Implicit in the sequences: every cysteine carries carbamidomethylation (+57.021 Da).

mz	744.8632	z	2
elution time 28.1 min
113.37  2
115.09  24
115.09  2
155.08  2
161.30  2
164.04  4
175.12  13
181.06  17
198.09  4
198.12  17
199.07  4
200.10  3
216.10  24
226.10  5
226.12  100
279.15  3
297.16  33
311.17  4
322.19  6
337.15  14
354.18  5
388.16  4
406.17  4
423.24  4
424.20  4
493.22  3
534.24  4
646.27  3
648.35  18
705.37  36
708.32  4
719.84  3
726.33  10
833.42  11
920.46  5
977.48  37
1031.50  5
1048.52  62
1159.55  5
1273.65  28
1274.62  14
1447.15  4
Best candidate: SQPQAGSQGPQTFR, 99%
Modifications: none | Formula: C62H97N21O22 | Mass error: +0.1 ppm | Intensity explained: 76% | Source protein: RING-type E3 ubiquitin-protein ligase PPIL2 (PPIL2, Q13356) | Position in protein: 464-477 | Neutral mass: 1487.712 Da
Peaks accounted for: 155.08: int GP; 175.12: y1; 198.09: b2-H2O; 198.12: int QP-CO; 199.07: b2-NH3; 200.10: int QA; 216.10: b2; 226.12: int QP; 297.16: int PQA; 322.19: y2; 354.18: int QPQ; 423.24: y3; 648.35: y5; 705.37: y6; 833.42: y7; 920.46: y8; 977.48: y9; 1031.50: y10-NH3; 1048.52: y10; 1159.55: y11-NH3; 1273.65: y12

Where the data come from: Sample organism: Homo sapiens. For these spectra the fragmentation method was HCD.